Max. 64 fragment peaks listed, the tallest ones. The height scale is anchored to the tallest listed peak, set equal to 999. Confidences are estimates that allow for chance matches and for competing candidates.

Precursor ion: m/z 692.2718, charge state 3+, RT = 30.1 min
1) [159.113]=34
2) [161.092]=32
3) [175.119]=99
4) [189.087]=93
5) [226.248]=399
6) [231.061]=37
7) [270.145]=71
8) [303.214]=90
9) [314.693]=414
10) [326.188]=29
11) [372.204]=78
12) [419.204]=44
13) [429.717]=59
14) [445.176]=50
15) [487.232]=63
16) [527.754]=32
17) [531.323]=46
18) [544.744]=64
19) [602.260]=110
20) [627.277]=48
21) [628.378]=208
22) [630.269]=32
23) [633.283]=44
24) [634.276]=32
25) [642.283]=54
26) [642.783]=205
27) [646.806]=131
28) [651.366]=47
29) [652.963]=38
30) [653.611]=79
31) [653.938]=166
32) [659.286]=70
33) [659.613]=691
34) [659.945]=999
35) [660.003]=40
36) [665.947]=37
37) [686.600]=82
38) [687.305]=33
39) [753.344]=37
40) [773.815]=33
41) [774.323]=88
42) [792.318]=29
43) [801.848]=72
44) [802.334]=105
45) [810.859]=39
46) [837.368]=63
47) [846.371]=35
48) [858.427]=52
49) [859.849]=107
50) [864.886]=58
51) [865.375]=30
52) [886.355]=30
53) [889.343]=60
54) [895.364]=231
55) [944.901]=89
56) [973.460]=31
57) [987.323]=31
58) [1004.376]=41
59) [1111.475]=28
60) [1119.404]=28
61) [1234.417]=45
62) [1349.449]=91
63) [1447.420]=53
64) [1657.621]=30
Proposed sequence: RFDGS[Phospho]GGDDDDDDPVEKR (prob. 99%)
Molecular formula: C79H120N25O39P
Error: +1.1 ppm
Intensity explained: 58%
Cleavages seen: 10 of 17
Neutral mass: 2073.794 Da
Stretches of unproven order: R1-D3, G4-D8, V15-E16
Assignments: 175.12 = y1+, 231.06 = internal-DD, 303.21 = y2+, 314.69 = y5++, 372.20 = y6++, 419.20 = b3+, 429.72 = y7++, 445.18 = b9-H3PO4++, 487.23 = y8++, 531.32 = y4+, 544.74 = y9++, 602.26 = y10++, 628.38 = y5+, 659.29 = b7-H3PO4+, 659.61 = precursor-H3PO4+++, 659.95 = precursor-H3PO4+++ M+1, 686.60 = precursor-NH3+++, 774.32 = b8-H3PO4+, 858.43 = y7+, 889.34 = b9-H3PO4+, 973.46 = y8+, 987.32 = b9+, 1004.38 = b10-H3PO4+, 1119.40 = b11-H3PO4+, 1234.42 = b12-H3PO4+, 1349.45 = b13-H3PO4+, 1447.42 = b13+

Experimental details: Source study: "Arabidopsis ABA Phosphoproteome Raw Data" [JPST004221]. The sample derives from Arabidopsis thaliana. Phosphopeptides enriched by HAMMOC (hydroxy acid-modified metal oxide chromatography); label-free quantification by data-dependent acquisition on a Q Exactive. Sample details: strain: Col-0; genotype: wild type; material: root; treatment: abscisic acid (ABA); dose: 50 µM; time: 0 min; extract: phosphopeptide enrichment (HAMMOC). The peptides result from digestion with trypsin. Fragmentation: HCD; instrument: Q Exactive.